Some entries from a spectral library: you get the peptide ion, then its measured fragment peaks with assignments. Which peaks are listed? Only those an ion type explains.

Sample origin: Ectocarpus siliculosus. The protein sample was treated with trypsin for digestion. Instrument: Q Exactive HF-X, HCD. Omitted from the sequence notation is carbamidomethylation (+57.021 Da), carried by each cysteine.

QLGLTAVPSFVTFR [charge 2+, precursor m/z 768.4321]
120.081 <91.7> [imm F]  175.119 <32.8> [y1]  214.155 <26.7> [a2]  242.150 <22.7> [b2]
299.172 <17.9> [b3]  468.249 <11.7> [y8-NH3++]  496.274 <11.0> [b5-NH3]  759.432 <22.8> [p-H2O++]
759.922 <18.5> [p-NH3++]  853.456 <100.0> [y7]  952.528 <22.6> [y8]  1023.556 <26.4> [y9]
1124.615 <38.1> [y10]  1294.723 <22.9> [y12]
Estimated confidence: 99%

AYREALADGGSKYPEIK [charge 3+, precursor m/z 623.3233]
129.102 <100.0> [y1-H2O]  130.086 <39.4> [y1-NH3]  136.076 <60.4> [imm Y]  147.113 <60.5> [y1]
242.186 <8.1> [y2-H2O]  260.197 <67.4> [y2]  340.188 <10.4> [internal PEI]  390.165 <10.2> [internal YPE]
486.292 <35.8> [y4]  489.766 <38.4> [y9++]  547.280 <9.8> [y10++]  591.288 <26.8> [b5]
617.322 <14.5> [p-H2O+++]  649.355 <25.9> [y5]  682.833 <16.7> [b13-H2O++]  691.839 <28.7> [b13++]
704.372 <32.2> [b6]  775.410 <21.0> [b7]  795.888 <8.0> [b15-H2O++]  804.887 <27.7> [b15++]
861.431 <8.3> [b16++]  890.436 <58.6> [b8]  947.456 <8.7> [b9]  978.522 <10.9> [y9]
1004.477 <13.7> [b10]  1091.514 <18.4> [b11]  1093.543 <12.6> [y10]  1219.614 <9.6> [b12]
Estimated confidence: 99%